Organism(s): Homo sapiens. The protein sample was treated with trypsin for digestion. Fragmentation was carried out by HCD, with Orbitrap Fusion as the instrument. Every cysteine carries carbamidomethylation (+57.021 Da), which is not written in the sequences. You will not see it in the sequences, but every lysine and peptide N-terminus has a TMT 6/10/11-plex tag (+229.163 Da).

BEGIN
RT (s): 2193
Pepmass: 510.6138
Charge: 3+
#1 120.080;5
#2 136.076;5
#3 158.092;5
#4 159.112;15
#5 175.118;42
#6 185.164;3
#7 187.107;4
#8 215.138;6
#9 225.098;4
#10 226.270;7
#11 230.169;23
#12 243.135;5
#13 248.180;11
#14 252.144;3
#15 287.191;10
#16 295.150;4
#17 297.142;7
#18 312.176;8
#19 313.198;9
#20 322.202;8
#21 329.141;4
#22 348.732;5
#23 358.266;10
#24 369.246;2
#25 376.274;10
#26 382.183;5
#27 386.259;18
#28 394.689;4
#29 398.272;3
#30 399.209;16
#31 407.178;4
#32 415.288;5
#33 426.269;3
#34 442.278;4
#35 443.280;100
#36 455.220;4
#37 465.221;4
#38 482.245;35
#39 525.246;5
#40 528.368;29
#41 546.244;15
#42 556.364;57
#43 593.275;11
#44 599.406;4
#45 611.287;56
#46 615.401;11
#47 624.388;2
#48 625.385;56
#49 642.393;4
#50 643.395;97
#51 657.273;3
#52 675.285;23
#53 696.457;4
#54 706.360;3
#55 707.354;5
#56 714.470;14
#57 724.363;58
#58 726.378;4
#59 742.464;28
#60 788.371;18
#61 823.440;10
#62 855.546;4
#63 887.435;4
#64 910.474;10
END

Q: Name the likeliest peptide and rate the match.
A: GVGISVLEM[+15.9949]SHR
Estimated probability: 0.99

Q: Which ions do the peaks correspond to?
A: b3 (443.280) | b5 (643.395) | b4 (556.364) | y5-CH4SO (611.287) | b5-H2O (625.385) | y1 (175.118) | y4-CH4SO (482.245) | a4 (528.368) | b6 (742.464) | intact tag (230.169) | y5 (675.285) | b2 (386.259) | y6 (788.371) | y3 (399.209) | y4 (546.244) | SV-CO internal (159.112) | a6 (714.470) | a5 (615.401) | y7-CH4SO (823.440) | y8-CH4SO (910.474) | b1 (287.191) | a2 (358.266) | y2 (312.176) | LE-CO internal (215.138) | a3 (415.288) | y3-NH3 (382.183) | LE internal (243.135) | y1-NH3 (158.092) | y5-H2O^2 (329.141) | SV internal (187.107) | SH internal (225.098) | b7 (855.546) | y2-NH3 (295.150) | y6^2 (394.689) | y7 (887.435) | y5-H2O (657.273)

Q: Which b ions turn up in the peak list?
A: b1, b2, b3, b4, b5, b6 and b7.

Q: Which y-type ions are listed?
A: y1, y2, y3, y4, y5, y6 and y7.

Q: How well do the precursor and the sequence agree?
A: The error is -2.5 ppm relative to the theoretical m/z of 510.6151.